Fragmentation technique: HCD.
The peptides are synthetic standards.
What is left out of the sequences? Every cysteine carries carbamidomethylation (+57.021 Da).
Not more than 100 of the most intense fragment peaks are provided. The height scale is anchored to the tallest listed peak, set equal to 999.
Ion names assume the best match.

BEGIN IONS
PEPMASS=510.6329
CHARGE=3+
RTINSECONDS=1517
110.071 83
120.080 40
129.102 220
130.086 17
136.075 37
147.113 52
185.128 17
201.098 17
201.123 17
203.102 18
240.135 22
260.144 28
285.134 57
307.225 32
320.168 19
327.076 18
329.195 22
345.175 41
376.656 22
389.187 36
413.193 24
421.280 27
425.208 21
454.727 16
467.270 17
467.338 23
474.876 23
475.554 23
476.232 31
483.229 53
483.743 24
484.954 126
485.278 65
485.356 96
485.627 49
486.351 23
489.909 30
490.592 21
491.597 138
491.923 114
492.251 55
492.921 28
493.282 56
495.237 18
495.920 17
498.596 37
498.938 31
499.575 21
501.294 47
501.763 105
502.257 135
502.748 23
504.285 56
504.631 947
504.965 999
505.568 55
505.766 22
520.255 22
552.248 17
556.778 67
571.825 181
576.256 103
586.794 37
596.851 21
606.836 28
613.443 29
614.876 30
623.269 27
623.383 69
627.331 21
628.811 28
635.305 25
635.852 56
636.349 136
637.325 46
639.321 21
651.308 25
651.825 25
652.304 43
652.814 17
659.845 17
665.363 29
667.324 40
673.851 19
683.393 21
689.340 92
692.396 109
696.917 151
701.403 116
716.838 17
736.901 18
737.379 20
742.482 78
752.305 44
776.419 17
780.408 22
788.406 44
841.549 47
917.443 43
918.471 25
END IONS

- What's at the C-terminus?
  The residue is lysine (K).

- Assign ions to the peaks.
  y1 +K at 147.11; y5 at 613.44; y5^2 at 307.23; y6 +E at 742.48; y7 +V at 841.55; y7^2 at 421.28; y10^2 +QYL at 623.38; y11^2 +F at 696.92; b2 +HF at 285.13; b3 +Q at 413.19; b4 +Y at 576.26; b5 +L at 689.34; b5^2 at 345.18; b6 +V at 788.41; b7 +E at 917.44; b10^2 +KPK at 635.85; b11^2 +I at 692.40; y1-18 at 129.10; y1-17 at 130.09; y4-18 at 467.34; y10-17^2 at 614.88; b10-17^2 at 627.33; b11-18^2 at 683.39; p-18^3 at 504.63; internal-QYLV at 504.29; immonium H at 110.07; immonium F at 120.08; immonium Y at 136.08; p-18^3 iso1 at 504.97

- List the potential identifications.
  #1 HFQYLVEKPKIK - 0.99